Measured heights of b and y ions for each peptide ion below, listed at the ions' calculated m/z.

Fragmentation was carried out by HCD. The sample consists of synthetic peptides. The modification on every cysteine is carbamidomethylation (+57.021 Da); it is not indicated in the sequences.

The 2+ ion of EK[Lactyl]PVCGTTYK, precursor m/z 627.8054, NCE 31
```text
147.113;22 "y1"
310.176;15 "y2"
330.166;100 "b2"
411.224;20 "y3"
414.700;1 "y7++"
427.219;4 "b3"
473.221;1 "b8++"
512.271;9 "y4"
569.293;42 "y5"
743.339;1 "b6"
828.392;1 "y7"
```

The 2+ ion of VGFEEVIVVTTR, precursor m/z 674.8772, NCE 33
```text
157.097;9 "b2"
175.119;21 "y1"
276.167;9 "y2"
304.166;77 "b3"
377.214;16 "y3"
433.208;8 "b4"
476.283;32 "y4"
562.251;17 "b5"
575.351;62 "y5"
661.319;5 "b6"
688.435;100 "y6"
774.403;2 "b7"
787.504;59 "y7"
916.546;74 "y8"
1045.589;48 "y9"
1192.657;6 "y10"
1249.679;21 "y11"
```

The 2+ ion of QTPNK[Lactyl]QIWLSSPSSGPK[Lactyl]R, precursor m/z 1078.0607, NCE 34
```text
175.119;31 "y1"
230.114;18 "b2"
441.209;6 "b4"
472.288;14 "y3"
529.309;10 "y4"
616.341;5 "y5"
703.373;6 "y6"
800.426;43 "y7"
887.458;40 "y8"
963.508;7 "y16++"
974.490;80 "y9"
1087.574;56 "y10"
1273.654;100 "y11"
1386.738;48 "y12"
1514.796;32 "y13"
1926.008;8 "y16"
```

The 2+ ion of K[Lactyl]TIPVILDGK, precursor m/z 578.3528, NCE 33
```text
147.113;7 "y1"
204.134;15 "y2"
302.171;32 "b2"
319.161;15 "y3"
371.229;15 "y7++"
415.255;14 "b3"
427.771;2 "y8++"
432.245;21 "y4"
545.329;16 "y5"
644.398;5 "y6"
741.451;100 "y7"
854.535;24 "y8"
955.582;10 "y9"
```

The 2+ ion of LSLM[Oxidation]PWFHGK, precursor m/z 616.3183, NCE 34
```text
147.113;24 "y1"
201.123;24 "b2"
204.134;18 "y2"
314.207;23 "b3"
341.193;30 "y3"
386.200;6 "y6++"
459.718;5 "y7++"
461.243;5 "b4"
488.262;16 "y4"
516.260;3 "y8++"
674.341;8 "y5"
771.394;100 "y6"
918.429;9 "y7"
1028.502;3 "b8"
1031.513;5 "y8"
1118.545;6 "y9"
```

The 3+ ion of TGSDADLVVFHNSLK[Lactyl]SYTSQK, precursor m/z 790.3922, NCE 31
```text
147.113;38 "y1"
159.076;100 "b2"
246.108;29 "b3"
275.171;10 "y2"
357.177;3 "y6++"
361.135;28 "b4"
362.203;15 "y3"
432.173;12 "b5"
463.251;35 "y4"
547.199;9 "b6"
614.314;1 "y10++"
626.314;23 "y5"
660.284;18 "b7"
682.844;41 "y11++"
713.346;44 "y6"
756.378;27 "y12++"
759.352;4 "b8"
805.912;40 "y13++"
855.446;35 "y14++"
911.989;29 "y15++"
913.463;27 "y7"
969.502;23 "y16++"
1004.487;5 "b18++"
1005.021;32 "y17++"
1026.547;3 "y8"
1062.534;14 "y18++"
1106.050;9 "y19++"
1113.579;14 "y9"
1134.561;15 "y20++"
1142.548;7 "b11"
1227.622;27 "y10"
1256.591;1 "b12"
1364.680;14 "y11"
1511.749;22 "y12"
1610.817;12 "y13"
1709.886;3 "y14"
1822.970;1 "y15"
```

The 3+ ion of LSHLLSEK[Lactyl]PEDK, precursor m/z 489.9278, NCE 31
```text
147.113;15 "y1"
196.095;1 "y3++"
201.123;4 "b2"
244.621;22 "y4++"
262.140;36 "y2"
326.195;4 "b6++"
338.182;27 "b3"
344.679;7 "y5++"
391.182;6 "y3"
409.201;3 "y6++"
451.266;20 "b4"
488.235;100 "y4"
539.301;2 "b9++"
564.350;24 "b5"
634.330;1 "y10++"
651.382;12 "b6"
677.846;2 "y11++"
688.351;18 "y5"
780.425;11 "b7"
817.394;2 "y6"
904.426;4 "y7"
980.541;2 "b8"
1017.510;1 "y8"
1130.594;1 "y9"
```

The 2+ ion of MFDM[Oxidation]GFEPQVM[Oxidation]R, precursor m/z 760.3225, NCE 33
```text
175.119;20 "y1"
279.116;12 "b2"
322.154;15 "y2"
394.143;42 "b3"
421.223;7 "y3"
541.179;4 "b4"
549.281;4 "y4"
563.755;1 "y9++"
598.200;2 "b5"
646.334;100 "y5"
745.268;2 "b6"
775.377;33 "y6"
874.311;2 "b7"
922.445;15 "y7"
979.467;38 "y8"
1126.502;6 "y9"
1241.529;10 "y10"
```

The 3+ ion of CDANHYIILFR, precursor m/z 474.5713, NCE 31
```text
175.119;100 "y1"
276.065;5 "b2"
299.606;1 "b5++"
322.187;8 "y2"
347.102;1 "b3"
381.137;7 "b6++"
435.271;22 "y3"
437.679;1 "b7++"
481.285;4 "y7++"
538.306;1 "y8++"
548.355;24 "y4"
573.825;2 "y9++"
598.204;7 "b5"
624.298;1 "b10++"
631.338;5 "y10++"
661.440;22 "y5"
761.267;5 "b6"
824.503;8 "y6"
874.351;1 "b7"
```

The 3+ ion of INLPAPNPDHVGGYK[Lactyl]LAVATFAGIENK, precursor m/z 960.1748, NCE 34
```text
131.081;4 "y2++"
147.113;17 "y1"
228.134;100 "b2"
261.156;23 "y2"
341.218;12 "b3"
390.198;6 "y3"
503.282;8 "y4"
560.304;21 "y5"
631.341;16 "y6"
778.409;8 "y7"
879.457;18 "y8"
950.494;16 "y9"
1049.563;11 "y10"
1080.060;8 "y20++"
1120.600;11 "y11"
1233.684;11 "y12"
```

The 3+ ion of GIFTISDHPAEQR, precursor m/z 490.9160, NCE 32
```text
171.113;48 "b2"
175.119;47 "y1"
300.659;23 "y5++"
303.178;39 "y2"
318.181;4 "b3"
369.188;33 "y6++"
419.229;2 "b4"
426.702;12 "y7++"
432.220;3 "y3"
436.219;1 "b8++"
470.218;64 "y8++"
503.257;13 "y4"
526.760;57 "y9++"
577.283;74 "y10++"
600.310;100 "y5"
619.345;1 "b6"
650.818;74 "y11++"
734.372;5 "b7"
737.369;34 "y6"
852.396;19 "y7"
871.431;2 "b8"
939.428;30 "y8"
1052.512;12 "y9"
```